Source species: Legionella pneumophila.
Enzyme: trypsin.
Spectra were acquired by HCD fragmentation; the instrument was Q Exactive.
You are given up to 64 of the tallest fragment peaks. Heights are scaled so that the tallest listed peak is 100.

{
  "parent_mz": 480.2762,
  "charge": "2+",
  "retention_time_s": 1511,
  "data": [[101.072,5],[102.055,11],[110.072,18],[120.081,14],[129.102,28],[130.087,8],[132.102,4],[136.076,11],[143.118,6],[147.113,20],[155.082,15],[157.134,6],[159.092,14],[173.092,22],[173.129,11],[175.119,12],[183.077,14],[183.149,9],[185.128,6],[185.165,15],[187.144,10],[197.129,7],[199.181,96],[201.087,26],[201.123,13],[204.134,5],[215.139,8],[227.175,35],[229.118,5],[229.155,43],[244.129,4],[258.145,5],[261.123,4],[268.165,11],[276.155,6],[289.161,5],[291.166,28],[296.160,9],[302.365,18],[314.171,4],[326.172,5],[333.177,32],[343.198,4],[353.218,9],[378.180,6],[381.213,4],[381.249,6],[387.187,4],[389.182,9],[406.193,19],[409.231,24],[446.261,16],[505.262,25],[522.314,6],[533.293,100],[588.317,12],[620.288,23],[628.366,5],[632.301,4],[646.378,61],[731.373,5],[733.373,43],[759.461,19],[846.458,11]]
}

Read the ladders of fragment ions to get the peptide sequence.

The precursor's neutral mass is 958.538 Da, given m/z 480.2762 and charge 2+.

y ladder (C-terminus first), start = water + proton (19.018):
y1 147.113: +128.095 = K
y2 276.155: +129.042 = E
y3 333.177: +57.022 = G
y4 446.261: +113.084 = L/I
y5 533.293: +87.032 = S
y6 646.378: +113.085 = L/I
y7 759.461: +113.083 = L/I
From the final y ion to the full peptide (MH+): 200.08 = possibly A + E (order not shown)

b series from the N-terminal end, starting value H+ (1.007):
b2 201.087: +200.080 = possibly A + E (order not shown)
b3 314.171: +113.084 = L/I

These steps get as far as [gap 200.080]LLSLGEK, leaving the gaps open. Read L as L or I.

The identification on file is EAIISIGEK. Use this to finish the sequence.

Gap 200.080 -> EA (200.080)
Total: 958.534 Da calculated, 958.538 Da from the precursor.

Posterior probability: 0.99
Ions assigned: [(147.113, "y(1)"), (276.155, "y(2)"), (333.177, "y(3)"), (446.261, "y(4)"), (533.293, "y(5)"), (646.378, "y(6)"), (759.461, "y(7)"), (201.087, "b(2)"), (314.171, "b(3)"), (129.102, "y(1)-18"), (130.087, "y(1)-17"), (258.145, "y(2)-18"), (628.366, "y(6)-18"), (183.077, "b(2)-18"), (296.160, "b(3)-18"), (102.055, "a(1)"), (173.092, "a(2)"), (387.187, "SIGE internal")]